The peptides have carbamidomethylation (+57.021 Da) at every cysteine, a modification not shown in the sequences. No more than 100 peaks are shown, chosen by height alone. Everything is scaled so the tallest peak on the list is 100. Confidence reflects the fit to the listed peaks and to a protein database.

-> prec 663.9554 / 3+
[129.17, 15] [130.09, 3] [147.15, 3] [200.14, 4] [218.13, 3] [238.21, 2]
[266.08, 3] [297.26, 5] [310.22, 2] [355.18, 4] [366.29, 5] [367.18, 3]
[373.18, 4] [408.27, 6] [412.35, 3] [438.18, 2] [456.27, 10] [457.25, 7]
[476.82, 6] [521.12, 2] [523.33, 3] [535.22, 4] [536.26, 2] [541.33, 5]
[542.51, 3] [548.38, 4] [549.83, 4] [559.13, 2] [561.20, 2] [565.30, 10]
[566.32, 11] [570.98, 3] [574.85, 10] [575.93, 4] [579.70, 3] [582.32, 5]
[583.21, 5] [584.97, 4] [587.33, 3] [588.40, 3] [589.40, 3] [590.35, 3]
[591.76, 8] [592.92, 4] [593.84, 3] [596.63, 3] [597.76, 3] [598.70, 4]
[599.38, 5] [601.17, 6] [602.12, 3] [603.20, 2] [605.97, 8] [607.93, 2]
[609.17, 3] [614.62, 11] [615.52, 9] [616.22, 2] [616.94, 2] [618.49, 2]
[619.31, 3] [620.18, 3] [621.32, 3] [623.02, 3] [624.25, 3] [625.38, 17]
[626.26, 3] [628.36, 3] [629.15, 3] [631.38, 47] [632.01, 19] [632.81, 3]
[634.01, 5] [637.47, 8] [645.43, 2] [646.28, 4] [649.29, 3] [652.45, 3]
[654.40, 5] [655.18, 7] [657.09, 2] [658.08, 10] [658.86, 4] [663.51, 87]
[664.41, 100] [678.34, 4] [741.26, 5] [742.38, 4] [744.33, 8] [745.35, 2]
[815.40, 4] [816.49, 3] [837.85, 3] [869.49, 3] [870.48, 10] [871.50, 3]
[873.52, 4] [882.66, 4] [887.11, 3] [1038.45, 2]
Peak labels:
218.13  y2
355.18  y3
412.35  y4
541.33  y5
678.34  y6
815.40  y7
408.27  y7++
476.82  y8++
574.85  y10++
1038.45  b9
591.76  b15+++
129.17  y1-H2O
744.33  b7-H3PO4
607.93  b11-H3PO4++
837.85  b15-H3PO4++
873.52  b16-H3PO4++
631.38  precursor-H3PO4+++
745.35  b7-H3PO4 isotope
816.49  y7 isotope
Best hit: SSSRPCS[+79.9663]PVHHHEGHAK 90%
Mods: phosphorylation on S7; Elemental formula: C78H121N30O28PS; Theoretical neutral mass: 1988.8425 Da; Precursor error: +0.9 ppm; Bond coverage: 8 of 16; Protein: Ubiquitin carboxyl-terminal hydrolase 20 (USP20, Q9Y2K6); Measured neutral mass: 1988.844 Da; Stretches of unproven order: S1-S7, P8-V9, A16-K17

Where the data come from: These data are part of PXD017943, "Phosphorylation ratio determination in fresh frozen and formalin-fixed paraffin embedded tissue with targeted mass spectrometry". Sampled organism(s): Homo sapiens. Experimental condition: material: fresh frozen brain tissue; clinical group: normal brain. Analysis was carried out on Orbitrap Fusion Lumos. MS2 resolution: low (0.5 m/z tolerance).